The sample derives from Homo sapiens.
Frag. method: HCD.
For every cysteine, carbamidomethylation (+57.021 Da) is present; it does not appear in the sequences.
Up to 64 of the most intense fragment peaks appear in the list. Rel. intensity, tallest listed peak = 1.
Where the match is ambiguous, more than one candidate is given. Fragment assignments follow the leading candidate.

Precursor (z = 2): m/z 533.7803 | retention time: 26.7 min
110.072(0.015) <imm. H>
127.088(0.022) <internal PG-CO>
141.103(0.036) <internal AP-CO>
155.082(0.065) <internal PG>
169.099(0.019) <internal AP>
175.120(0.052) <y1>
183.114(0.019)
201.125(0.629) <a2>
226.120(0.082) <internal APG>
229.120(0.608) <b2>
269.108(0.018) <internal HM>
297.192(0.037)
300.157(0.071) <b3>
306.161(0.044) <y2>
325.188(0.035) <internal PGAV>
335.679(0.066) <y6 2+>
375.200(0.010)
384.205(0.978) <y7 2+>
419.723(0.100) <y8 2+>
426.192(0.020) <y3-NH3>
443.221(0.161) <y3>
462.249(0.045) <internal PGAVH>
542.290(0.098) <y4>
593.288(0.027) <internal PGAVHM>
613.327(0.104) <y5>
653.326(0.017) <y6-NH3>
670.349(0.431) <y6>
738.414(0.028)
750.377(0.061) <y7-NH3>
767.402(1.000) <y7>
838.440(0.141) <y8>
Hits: {"DLAPGAVHMR": "99%"}
Modified residues: none | Mass error: +6.6 ppm | Explained intensity: 98% | Protein's organism: Homo sapiens | Precursor neutral mass: 1065.546 Da